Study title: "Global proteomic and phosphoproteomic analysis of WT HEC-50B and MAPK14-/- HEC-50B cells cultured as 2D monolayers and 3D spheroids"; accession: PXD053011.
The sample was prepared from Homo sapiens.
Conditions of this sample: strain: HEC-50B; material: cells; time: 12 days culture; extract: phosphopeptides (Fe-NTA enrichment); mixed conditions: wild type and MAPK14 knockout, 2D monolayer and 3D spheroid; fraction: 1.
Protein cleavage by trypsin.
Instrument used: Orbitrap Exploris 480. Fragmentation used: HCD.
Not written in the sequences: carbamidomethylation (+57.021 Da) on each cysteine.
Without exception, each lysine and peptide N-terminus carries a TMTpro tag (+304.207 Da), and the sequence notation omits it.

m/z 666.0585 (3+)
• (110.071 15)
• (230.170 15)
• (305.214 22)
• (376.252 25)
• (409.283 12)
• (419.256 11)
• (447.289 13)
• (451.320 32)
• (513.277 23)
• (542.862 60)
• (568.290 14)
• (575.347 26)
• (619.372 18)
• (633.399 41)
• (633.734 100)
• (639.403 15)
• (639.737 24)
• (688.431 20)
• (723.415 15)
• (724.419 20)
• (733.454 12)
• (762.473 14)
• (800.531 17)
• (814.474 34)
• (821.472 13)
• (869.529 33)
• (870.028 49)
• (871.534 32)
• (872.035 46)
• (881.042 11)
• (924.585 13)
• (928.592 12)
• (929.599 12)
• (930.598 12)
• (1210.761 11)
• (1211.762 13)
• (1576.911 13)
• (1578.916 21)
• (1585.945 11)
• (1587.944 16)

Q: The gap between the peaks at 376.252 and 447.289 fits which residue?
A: With a residue mass of 71.037, alanine (A) matches the gap of 71.037.

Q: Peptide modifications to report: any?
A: Yes. Modification list: phosphorylation on S7.

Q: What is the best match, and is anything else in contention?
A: AAGALGS(+79.97)PGLPLRK
Probability correct: 99%
Not ruled out: nothing close

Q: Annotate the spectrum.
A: tag ion (305.214) | b1 (376.252) | y4 2+ (409.283) | b2 (447.289) | y1 (451.320) | y7 2+ (542.862) | b4 (575.347) | parent-H3PO4 3+ (633.399) | b5 (688.431) | y4-NH3 (800.531) | b7-H3PO4 (814.474) | y9-H3PO4 (1210.761) | y9-H3PO4 iso1 (1211.762)